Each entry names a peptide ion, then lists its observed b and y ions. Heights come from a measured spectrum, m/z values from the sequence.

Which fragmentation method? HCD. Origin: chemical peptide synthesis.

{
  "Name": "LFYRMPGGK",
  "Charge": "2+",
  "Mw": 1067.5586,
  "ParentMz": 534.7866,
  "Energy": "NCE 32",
  "mz": [147.113, 204.134, 261.156, 261.160, 290.666, 358.208, 404.710, 404.712, 461.734, 478.245, 489.249, 580.324, 645.350, 711.365, 808.413, 808.417, 865.439, 922.460, 955.482],
  "intensity": [661, 490, 703, 703, 25, 784, 123, 123, 32, 241, 127, 298, 234, 157, 999, 999, 98, 130, 181],
  "label": ["y(1)", "y(2)", "y(3)", "b(2)", "b(4)(2+)", "y(4)", "y(7)(2+)", "b(6)(2+)", "b(8)(2+)", "y(8)(2+)", "y(5)", "b(4)", "y(6)", "b(5)", "y(7)", "b(6)", "b(7)", "b(8)", "y(8)"]
}

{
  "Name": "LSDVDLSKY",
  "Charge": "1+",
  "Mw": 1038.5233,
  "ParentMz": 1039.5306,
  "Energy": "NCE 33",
  "mz": [201.123, 310.176, 316.150, 397.208, 415.219, 510.292, 530.246, 625.319, 643.330, 724.388, 730.362, 839.415, 858.457, 926.447],
  "intensity": [233, 485, 770, 526, 259, 282, 999, 388, 195, 184, 139, 52, 63, 51],
  "label": ["b(2)", "y(2)", "b(3)", "y(3)", "b(4)", "y(4)", "b(5)", "y(5)", "b(6)", "y(6)", "b(7)", "y(7)", "b(8)", "y(8)"]
}

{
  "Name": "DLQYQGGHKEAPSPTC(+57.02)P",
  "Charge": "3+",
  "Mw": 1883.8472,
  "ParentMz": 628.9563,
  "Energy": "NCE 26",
  "mz": [116.071, 229.118, 276.101, 357.177, 514.251, 520.240, 562.264, 706.334, 762.342, 764.846, 805.384, 828.875, 885.399, 885.417, 1227.575],
  "intensity": [999, 172, 263, 165, 34, 56, 68, 132, 45, 90, 400, 113, 538, 538, 47],
  "label": ["y(1)", "b(2)", "y(2)", "b(3)", "b(9)(2+)", "b(4)", "y(10)(2+)", "b(13)(2+)", "b(7)", "y(14)(2+)", "b(15)(2+)", "y(15)(2+)", "b(16)(2+)", "y(16)(2+)", "b(11)"]
}

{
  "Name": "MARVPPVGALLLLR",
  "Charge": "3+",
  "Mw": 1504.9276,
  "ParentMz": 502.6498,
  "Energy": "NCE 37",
  "mz": [175.119, 229.631, 257.689, 278.157, 288.203, 314.231, 326.684, 359.186, 376.218, 401.287, 404.729, 440.247, 458.254, 476.321, 514.371, 524.847, 555.307, 627.455, 652.432, 687.951, 698.492, 751.428, 755.514, 808.450, 854.582, 879.487, 951.635, 992.571, 1105.655],
  "intensity": [265, 60, 12, 999, 137, 5, 316, 131, 14, 414, 57, 47, 317, 6, 649, 11, 73, 285, 7, 33, 104, 66, 761, 255, 104, 242, 44, 35, 5],
  "label": ["y(1)", "b(4)(2+)", "y(4)(2+)", "b(5)(2+)", "y(2)", "y(5)(2+)", "b(6)(2+)", "b(3)", "b(7)(2+)", "y(3)", "b(8)(2+)", "b(9)(2+)", "b(4)", "y(9)(2+)", "y(4)", "y(10)(2+)", "b(5)", "y(5)", "y(12)(2+)", "y(13)(2+)", "y(6)", "b(7)", "y(7)", "b(8)", "y(8)", "b(9)", "y(9)", "b(10)", "b(11)"]
}

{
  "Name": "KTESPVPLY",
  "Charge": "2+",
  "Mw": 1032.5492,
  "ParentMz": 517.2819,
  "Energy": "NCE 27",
  "mz": [182.081, 230.150, 272.142, 295.165, 321.676, 359.193, 370.203, 392.218, 426.745, 446.225, 491.286, 543.277, 588.339, 642.346, 675.371, 739.398, 804.414, 852.483, 905.461],
  "intensity": [427, 6, 12, 69, 37, 19, 347, 778, 34, 29, 4, 20, 8, 999, 6, 16, 1, 305, 1],
  "label": ["y(1)", "b(2)", "b(5)(2+)", "y(2)", "b(6)(2+)", "b(3)", "b(7)(2+)", "y(3)", "b(8)(2+)", "b(4)", "y(4)", "b(5)", "y(5)", "b(6)", "y(6)", "b(7)", "y(7)", "b(8)", "y(8)"]
}

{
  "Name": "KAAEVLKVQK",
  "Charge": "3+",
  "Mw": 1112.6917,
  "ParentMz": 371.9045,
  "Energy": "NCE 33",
  "mz": [147.113, 187.624, 200.139, 251.671, 271.176, 275.171, 308.213, 357.747, 370.737, 374.240, 400.219, 420.271, 422.269, 457.787, 493.306, 499.287, 502.335, 612.372, 615.419, 714.487, 740.466, 843.530, 914.567],
  "intensity": [514, 7, 88, 65, 150, 509, 92, 150, 9, 999, 360, 36, 106, 246, 216, 383, 909, 169, 662, 330, 34, 176, 36],
  "label": ["y(1)", "y(3)(2+)", "b(2)", "y(4)(2+)", "b(3)", "y(2)", "y(5)(2+)", "y(6)(2+)", "b(7)(2+)", "y(3)", "b(4)", "b(8)(2+)", "y(7)(2+)", "y(8)(2+)", "y(9)(2+)", "b(5)", "y(4)", "b(6)", "y(5)", "y(6)", "b(7)", "y(7)", "y(8)"]
}

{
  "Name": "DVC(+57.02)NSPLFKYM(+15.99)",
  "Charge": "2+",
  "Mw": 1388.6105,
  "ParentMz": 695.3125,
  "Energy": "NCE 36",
  "mz": [166.053, 215.103, 329.117, 375.133, 407.712, 451.228, 457.212, 489.176, 576.208, 604.280, 717.364, 814.417, 901.449, 1015.492, 1175.522],
  "intensity": [699, 456, 689, 368, 171, 38, 999, 59, 226, 651, 207, 844, 218, 112, 45],
  "label": ["y(1)", "b(2)", "y(2)", "b(3)", "y(6)(2+)", "y(7)(2+)", "y(3)", "b(4)", "b(5)", "y(4)", "y(5)", "y(6)", "y(7)", "y(8)", "y(9)"]
}

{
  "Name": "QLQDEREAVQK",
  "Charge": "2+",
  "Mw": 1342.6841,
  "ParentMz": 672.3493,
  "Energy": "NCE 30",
  "mz": [147.113, 242.150, 275.171, 370.208, 374.240, 430.235, 445.277, 485.235, 485.733, 487.749, 535.267, 551.778, 599.297, 608.320, 730.421, 770.379, 859.463, 899.422, 970.459, 974.490, 1069.527, 1102.549, 1197.586],
  "intensity": [517, 271, 554, 118, 136, 208, 150, 76, 138, 24, 88, 285, 252, 284, 152, 30, 385, 130, 251, 429, 999, 692, 439],
  "label": ["y(1)", "b(2)", "y(2)", "b(3)", "y(3)", "y(7)(2+)", "y(4)", "b(4)", "b(8)(2+)", "y(8)(2+)", "b(9)(2+)", "y(9)(2+)", "b(10)(2+)", "y(10)(2+)", "y(6)", "b(6)", "y(7)", "b(7)", "b(8)", "y(8)", "b(9)", "y(9)", "b(10)"]
}

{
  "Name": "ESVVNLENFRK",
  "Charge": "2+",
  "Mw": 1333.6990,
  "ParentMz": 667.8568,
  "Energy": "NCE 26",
  "mz": [147.113, 217.082, 303.214, 316.150, 415.219, 450.282, 460.751, 510.285, 529.262, 559.819, 564.325, 603.336, 642.346, 693.368, 806.452, 920.495, 1019.563, 1118.632, 1188.601],
  "intensity": [68, 113, 39, 389, 123, 37, 121, 409, 73, 255, 179, 205, 31, 470, 300, 999, 459, 30, 29],
  "label": ["y(1)", "b(2)", "y(2)", "b(3)", "b(4)", "y(3)", "y(7)(2+)", "y(8)(2+)", "b(5)", "y(9)(2+)", "y(4)", "y(10)(2+)", "b(6)", "y(5)", "y(6)", "y(7)", "y(8)", "y(9)", "b(10)"]
}

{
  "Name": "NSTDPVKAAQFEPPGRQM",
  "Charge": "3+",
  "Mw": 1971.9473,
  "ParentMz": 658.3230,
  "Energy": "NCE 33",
  "mz": [150.058, 202.082, 246.123, 294.650, 343.176, 407.209, 418.157, 491.239, 580.291, 580.779, 588.292, 614.278, 680.346, 685.345, 778.406, 813.410, 814.388, 835.920, 884.447, 886.443, 961.456, 1012.506, 1089.515, 1159.574, 1160.552, 1231.589, 1288.617],
  "intensity": [14, 136, 26, 71, 398, 18, 44, 36, 16, 17, 257, 40, 25, 999, 167, 25, 103, 50, 48, 67, 108, 85, 39, 26, 44, 52, 32],
  "label": ["y(1)", "b(2)", "y(4)(2+)", "y(5)(2+)", "y(6)(2+)", "b(8)(2+)", "b(4)", "y(4)", "b(11)(2+)", "y(10)(2+)", "y(5)", "b(6)", "y(12)(2+)", "y(6)", "y(14)(2+)", "b(8)", "y(7)", "y(15)(2+)", "b(9)", "y(16)(2+)", "y(8)", "b(10)", "y(9)", "b(11)", "y(10)", "y(11)", "b(12)"]
}

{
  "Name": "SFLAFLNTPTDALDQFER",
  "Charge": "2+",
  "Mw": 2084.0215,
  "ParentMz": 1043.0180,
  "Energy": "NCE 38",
  "mz": [175.119, 235.108, 304.162, 348.192, 419.229, 566.297, 579.289, 694.315, 878.437, 993.464, 1191.564, 1292.612, 1406.655, 1519.739, 1666.807],
  "intensity": [422, 742, 69, 999, 334, 94, 821, 178, 753, 120, 880, 170, 408, 305, 91],
  "label": ["y(1)", "b(2)", "y(2)", "b(3)", "b(4)", "b(5)", "y(4)", "y(5)", "y(7)", "y(8)", "y(10)", "y(11)", "y(12)", "y(13)", "y(14)"]
}